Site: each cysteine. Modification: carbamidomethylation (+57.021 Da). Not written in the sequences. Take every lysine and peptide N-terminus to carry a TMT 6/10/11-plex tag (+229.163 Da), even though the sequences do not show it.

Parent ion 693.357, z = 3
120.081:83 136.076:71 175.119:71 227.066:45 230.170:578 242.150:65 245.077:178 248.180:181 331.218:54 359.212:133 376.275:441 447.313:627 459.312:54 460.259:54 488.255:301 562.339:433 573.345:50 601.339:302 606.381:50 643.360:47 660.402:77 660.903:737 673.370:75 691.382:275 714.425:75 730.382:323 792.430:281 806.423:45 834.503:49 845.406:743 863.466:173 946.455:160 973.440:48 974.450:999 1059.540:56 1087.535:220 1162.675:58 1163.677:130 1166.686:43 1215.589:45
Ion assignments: 376.275 (y1), 447.313 (y2), 562.339 (y3), 691.382 (y4), 792.430 (y5), 863.466 (y6), 359.212 (b1), 488.255 (b2), 601.339 (b3), 730.382 (b4), 845.406 (b5), 974.450 (b6), 1087.535 (b7), 1215.589 (b8), 673.370 (y4-H2O), 331.218 (a1), 460.259 (a2), 573.345 (a3), 946.455 (a6), 1059.540 (a7), 227.066 (internal-ED-H2O), 242.150 (internal-LQ), 245.077 (internal-ED), 230.170 (whole tag)
Proposed peptide: EELEDELQATEDAK, near certain
Calculated monoisotopic mass: 2077.0469 Da; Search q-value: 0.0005; Neutral mass: 2077.049 Da

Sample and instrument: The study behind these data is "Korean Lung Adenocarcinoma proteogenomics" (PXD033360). Taxon: Homo sapiens. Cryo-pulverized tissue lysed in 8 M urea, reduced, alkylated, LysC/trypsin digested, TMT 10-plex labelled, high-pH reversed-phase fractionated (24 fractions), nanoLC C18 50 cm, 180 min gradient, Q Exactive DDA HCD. Conditions of this sample: material: lung tissue; clinical group: never-smoker lung adenocarcinoma without EGFR or ALK alteration; extract: tryptic peptides, high-pH reversed-phase fraction, global proteome; fraction: 20. The sample was digested using trypsin. Spectra were recorded on Q Exactive using HCD fragmentation.